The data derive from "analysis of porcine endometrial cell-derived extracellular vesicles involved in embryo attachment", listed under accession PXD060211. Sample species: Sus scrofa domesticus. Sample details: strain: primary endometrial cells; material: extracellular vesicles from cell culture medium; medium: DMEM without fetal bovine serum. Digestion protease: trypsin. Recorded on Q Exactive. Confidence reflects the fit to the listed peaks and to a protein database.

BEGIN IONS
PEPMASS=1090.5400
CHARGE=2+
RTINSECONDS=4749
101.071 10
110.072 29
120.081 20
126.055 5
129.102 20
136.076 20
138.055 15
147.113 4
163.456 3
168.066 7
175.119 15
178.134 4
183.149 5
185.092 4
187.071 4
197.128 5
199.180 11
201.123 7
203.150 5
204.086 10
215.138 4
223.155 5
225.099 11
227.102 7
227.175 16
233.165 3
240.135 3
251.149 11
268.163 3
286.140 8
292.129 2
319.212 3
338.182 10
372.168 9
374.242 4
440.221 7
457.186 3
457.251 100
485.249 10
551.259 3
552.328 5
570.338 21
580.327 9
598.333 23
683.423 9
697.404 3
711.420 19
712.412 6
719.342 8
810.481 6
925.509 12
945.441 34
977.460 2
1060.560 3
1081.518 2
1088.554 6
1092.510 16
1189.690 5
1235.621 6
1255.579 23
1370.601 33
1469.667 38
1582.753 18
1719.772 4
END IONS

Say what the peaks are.
* 175.119 = y1
* 457.251 = y4
* 719.342 = y6
* 945.441 = y8
* 1092.510 = y9
* 1255.579 = y10
* 1370.601 = y11
* 1469.667 = y12
* 1582.753 = y13
* 977.460 = y16(2+)
* 227.175 = b2
* 374.242 = b3
* 598.333 = b5
* 711.420 = b6
* 810.481 = b7
* 925.509 = b8
* 440.221 = y4-17
* 580.327 = b5-18
* 199.180 = a2
* 570.338 = a5
* 683.423 = a6
* 223.155 = int HL-28
* 225.099 = int SH
* 227.102 = int PE
* 251.149 = int HL
* 338.182 = int SHL
* 372.168 = int FSH
* 485.249 = int LFSH
* 101.071 = immonium Q
* 110.072 = immonium H
* 120.081 = immonium F
* 136.076 = immonium Y

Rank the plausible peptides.
ILFSHLVDYFPEFDGPQR - very high

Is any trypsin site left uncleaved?
Missed cleavages: none.